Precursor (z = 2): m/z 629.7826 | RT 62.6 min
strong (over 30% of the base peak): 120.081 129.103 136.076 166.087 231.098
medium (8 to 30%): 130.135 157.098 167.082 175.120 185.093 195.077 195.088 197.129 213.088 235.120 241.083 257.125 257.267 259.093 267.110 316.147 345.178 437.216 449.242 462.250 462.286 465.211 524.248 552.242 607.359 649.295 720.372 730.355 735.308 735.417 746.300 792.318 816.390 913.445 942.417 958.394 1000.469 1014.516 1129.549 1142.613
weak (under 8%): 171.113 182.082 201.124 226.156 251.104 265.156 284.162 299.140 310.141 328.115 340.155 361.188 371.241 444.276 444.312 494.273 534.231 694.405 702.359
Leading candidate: EESPTEHPSVF, near certain
Modifications: none | Monoisotopic mass: 1257.5513 Da | Precursor error: -0.6 ppm | Explained intensity: 30% | Backbone bonds with an ion: 6 of 10 | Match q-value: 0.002 | From protein: Tumor protein p53-inducible nuclear protein 1 (TP53INP1, Q96A56) | Taxon: Homo sapiens | Measured neutral mass: 1257.551 Da | Residues the ladder does not order: T5-H7, P8-S9
Fragment assignments: immonium F at 120.081, y1 at 166.087, a2 at 231.098, b2-H2O at 241.083, b2 at 259.093, y2 at 265.156, internal PSV at 284.162, b3-H2O at 328.115, y4 at 449.242, internal PTEH at 465.211, internal PTEHPS at 649.295, b7-H2O at 792.318, y7 at 816.390, y8 at 913.445, y9 at 1000.469

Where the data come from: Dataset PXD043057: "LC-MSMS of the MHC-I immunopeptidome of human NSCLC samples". Source species: Homo sapiens. Recorded for this sample: material: lung tumor tissue; clinical group: non-small cell lung carcinoma; extract: MHC class I immunoprecipitation (W6/32), eluted peptides. Keep in mind that nobody digested this sample with a protease before measuring it. The mass spectrometer was orbitrap.